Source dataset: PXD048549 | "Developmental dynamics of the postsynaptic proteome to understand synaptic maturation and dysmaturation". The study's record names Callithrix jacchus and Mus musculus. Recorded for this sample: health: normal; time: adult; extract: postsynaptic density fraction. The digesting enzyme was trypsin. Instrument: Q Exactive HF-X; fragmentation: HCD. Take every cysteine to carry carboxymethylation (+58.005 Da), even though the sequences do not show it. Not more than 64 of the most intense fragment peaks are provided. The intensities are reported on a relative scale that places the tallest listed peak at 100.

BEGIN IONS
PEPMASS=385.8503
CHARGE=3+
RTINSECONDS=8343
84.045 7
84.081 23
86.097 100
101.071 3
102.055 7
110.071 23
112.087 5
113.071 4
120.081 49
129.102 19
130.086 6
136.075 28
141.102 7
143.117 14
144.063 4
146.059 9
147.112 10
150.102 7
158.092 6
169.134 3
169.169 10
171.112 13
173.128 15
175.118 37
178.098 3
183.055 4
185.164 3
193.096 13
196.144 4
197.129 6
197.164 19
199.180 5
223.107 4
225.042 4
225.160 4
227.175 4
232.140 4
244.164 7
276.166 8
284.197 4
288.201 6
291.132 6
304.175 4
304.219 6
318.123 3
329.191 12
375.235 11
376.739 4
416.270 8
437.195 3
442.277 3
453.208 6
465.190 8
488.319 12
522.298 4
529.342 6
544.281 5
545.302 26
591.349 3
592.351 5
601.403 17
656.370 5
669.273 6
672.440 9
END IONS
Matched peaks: y1 +R (175.12); y2 +G (232.14); y3 +P (329.19); y6 +GAS (544.28); b2 +RC (318.12); b3 +F (465.19); b5 +FG (669.27); y1-NH3 (158.09); a3 (437.20); imm(R-NH3) (112.09); imm(F) (120.08)
Interpretation: RCFFGASPGR 99%
Mods: only the fixed ones | Formula: C50H74N16O14S | Calculated monoisotopic mass: 1154.5291 Da | Share of listed intensity explained: 20% | Backbone bonds with an ion: 7 of 9 | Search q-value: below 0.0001